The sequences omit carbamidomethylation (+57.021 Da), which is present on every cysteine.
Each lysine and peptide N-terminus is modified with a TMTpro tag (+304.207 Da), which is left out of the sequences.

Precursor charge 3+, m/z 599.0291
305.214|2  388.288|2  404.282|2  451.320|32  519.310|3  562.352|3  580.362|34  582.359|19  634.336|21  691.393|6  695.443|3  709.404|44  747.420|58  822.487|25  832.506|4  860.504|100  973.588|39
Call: VDDLLIIEEK (confidence 0.99)
Matched intensity: 94%
Backbone bonds with an ion: 9 of 9
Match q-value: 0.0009
Neutral mass: 1794.065 Da
Order not shown by the fragments: none
Fragment annotation:
305.214|2[tag ion]  388.288|2[unassigned]  404.282|2[b_1]  451.320|32[y_1]  519.310|3[b_2]  562.352|3[y_2-H2O]  580.362|34[y_2]  582.359|19[unassigned]  634.336|21[b_3]  691.393|6[y_3-H2O]  695.443|3[unassigned]  709.404|44[y_3]  747.420|58[b_4]  822.487|25[y_4]  832.506|4[a_5]  860.504|100[b_5]  973.588|39[b_6]

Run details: Sample species: Homo sapiens. Experimental condition: run type: fraction series; extract: whole proteome (no phospho-enrichment); tmt channels: vehicle (DMSO) or ALK inhibitor (AL1), monoculture or coculture with fibroblasts, 4 replicates each; fraction: 12. The proteins underwent trypsin digestion. Run on Q Exactive.